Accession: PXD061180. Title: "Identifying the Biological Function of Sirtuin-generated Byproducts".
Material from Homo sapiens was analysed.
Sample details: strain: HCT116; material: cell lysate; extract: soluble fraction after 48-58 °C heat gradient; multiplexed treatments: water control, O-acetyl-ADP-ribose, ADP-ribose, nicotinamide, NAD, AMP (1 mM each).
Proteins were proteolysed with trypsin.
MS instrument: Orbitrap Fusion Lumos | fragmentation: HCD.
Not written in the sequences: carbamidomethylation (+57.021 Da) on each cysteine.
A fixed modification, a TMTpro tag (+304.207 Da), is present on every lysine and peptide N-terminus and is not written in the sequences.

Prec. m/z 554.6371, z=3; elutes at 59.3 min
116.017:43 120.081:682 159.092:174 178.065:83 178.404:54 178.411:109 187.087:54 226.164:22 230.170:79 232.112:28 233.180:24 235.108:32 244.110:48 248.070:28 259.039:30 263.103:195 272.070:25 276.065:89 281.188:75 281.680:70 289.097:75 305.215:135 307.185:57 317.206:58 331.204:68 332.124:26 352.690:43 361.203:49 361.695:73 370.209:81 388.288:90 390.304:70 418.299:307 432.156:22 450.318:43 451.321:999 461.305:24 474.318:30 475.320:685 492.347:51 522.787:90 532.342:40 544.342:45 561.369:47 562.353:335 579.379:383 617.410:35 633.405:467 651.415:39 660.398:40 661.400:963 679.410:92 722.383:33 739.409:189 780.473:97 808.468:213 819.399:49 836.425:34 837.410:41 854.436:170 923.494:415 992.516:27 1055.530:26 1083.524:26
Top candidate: LGWFDCQK - confident, 99%
Elemental formula: C64[13C]14H118N14[15N]4O19S
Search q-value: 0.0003
Protein match: Exportin-7 (XPO7, Q9UIA9)
Precursor neutral mass: 1660.889 Da
Order taken from the database: none
Assignments:
| m/z | ion |
|---|---|
| 120.08 | immonium F |
| 159.09 | immonium W |
| 226.16 | y1 2+ |
| 235.11 | int(FD-CO) |
| 244.11 | int(GW) |
| 248.07 | int(DC-CO) |
| 263.10 | int(FD) |
| 276.07 | int(DC) |
| 281.68 | y2-NH3 2+ |
| 289.10 | int(CQ) |
| 305.22 | intact tag |
| 361.70 | y3-NH3 2+ |
| 370.21 | y3 2+ |
| 390.30 | a1 |
| 418.30 | b1 |
| 451.32 | y1 |
| 475.32 | b2 |
| 561.37 | y2-H2O |
| 562.35 | y2-NH3 |
| 579.38 | y2 |
| 633.41 | a3 |
| 661.40 | b3 |
| 722.38 | y3-NH3 |
| 739.41 | y3 |
| 780.47 | a4 |
| 808.47 | b4 |
| 836.43 | y4-H2O |
| 837.41 | y4-NH3 |
| 854.44 | y4 |
| 923.49 | b5 |
| 1055.53 | a6 |
| 1083.52 | b6 |